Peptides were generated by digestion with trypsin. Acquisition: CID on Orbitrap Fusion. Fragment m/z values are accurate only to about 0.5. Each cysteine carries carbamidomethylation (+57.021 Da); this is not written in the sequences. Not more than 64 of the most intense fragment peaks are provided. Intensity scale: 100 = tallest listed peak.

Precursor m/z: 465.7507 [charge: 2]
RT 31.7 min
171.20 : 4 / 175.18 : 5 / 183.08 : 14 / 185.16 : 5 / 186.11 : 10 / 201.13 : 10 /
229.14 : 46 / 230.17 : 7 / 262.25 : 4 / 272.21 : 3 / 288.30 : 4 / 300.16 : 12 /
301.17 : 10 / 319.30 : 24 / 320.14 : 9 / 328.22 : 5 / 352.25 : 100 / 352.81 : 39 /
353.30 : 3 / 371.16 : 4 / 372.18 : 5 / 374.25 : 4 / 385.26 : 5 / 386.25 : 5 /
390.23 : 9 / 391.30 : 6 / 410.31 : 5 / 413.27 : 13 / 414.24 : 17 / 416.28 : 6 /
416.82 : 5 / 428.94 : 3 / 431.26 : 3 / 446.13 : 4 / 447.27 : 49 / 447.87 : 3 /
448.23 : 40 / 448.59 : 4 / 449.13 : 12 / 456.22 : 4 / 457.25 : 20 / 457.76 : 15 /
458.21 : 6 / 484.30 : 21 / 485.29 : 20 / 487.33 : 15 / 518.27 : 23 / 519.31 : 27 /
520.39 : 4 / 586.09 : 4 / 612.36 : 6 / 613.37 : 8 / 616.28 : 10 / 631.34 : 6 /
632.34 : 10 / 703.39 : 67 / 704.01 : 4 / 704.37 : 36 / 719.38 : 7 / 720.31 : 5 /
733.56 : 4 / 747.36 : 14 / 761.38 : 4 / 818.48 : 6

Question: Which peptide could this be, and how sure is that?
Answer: {"LGELAGAGSR": "99%"}

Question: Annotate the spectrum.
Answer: 447.27 (y5), 319.30 (y3), 518.27 (y6), 484.30 (b5), 413.27 (b4), 300.16 (b3), 390.23 (y4), 613.37 (y7-18), 631.34 (y7), 612.36 (b7), 385.26 (a4), 175.18 (y1), 262.25 (y2), 171.20 (b2), 272.21 (a3)

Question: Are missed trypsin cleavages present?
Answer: None.

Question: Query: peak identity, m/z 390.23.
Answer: Identity of m/z 390.23: y4 - the last 4 residues (AGSR), charge 1+.

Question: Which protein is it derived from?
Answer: t-SNARE coiled-coil homology domain-containing protein (AB1Y20_016694, A0AB34IDR0), residues 59 to 68.